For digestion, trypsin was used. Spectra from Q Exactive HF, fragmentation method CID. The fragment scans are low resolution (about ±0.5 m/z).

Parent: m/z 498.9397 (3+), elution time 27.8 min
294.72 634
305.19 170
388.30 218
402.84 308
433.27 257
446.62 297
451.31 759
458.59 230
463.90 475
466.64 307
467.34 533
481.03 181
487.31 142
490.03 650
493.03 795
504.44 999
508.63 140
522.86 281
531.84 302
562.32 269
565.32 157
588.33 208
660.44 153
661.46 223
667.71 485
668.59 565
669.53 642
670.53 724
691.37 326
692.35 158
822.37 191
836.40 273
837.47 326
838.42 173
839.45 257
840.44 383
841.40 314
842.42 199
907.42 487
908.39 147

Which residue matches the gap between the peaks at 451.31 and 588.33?
With a residue mass of 137.06, histidine (H) matches the gap of 137.02.

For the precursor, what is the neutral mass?
(m/z − 1.00728) × 3 = 1493.797 Da.

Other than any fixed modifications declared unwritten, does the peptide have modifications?
Yes, the peptide bears a TMTpro tag on the N-terminus and a TMTpro tag on K7.

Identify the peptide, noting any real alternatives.
(tmtpro)-QEETDHK(tmtpro)
ID confidence: near certain

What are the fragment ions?
493.03 -> precursor-H2O(3+), 451.31 -> y1, 294.72 -> y2(2+), 467.34 -> y5(2+), 907.42 -> b5, 691.37 -> b3, 402.84 -> y4(2+), 531.84 -> y6(2+), 522.86 -> b6(2+) or y6-H2O(2+), 562.32 -> b2, 433.27 -> b1, 588.33 -> y2, 692.35 -> b3+i, 908.39 -> b5+i

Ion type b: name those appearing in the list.
b1, b2, b3 and b5.

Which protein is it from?
Protein O-GlcNAcase (OGA, O60502), residues 472 to 478.

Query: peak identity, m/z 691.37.
m/z 691.37 corresponds to b3, i.e. the first 3 residues (QEE), charge 1+.

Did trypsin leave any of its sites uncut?
Zero missed sites.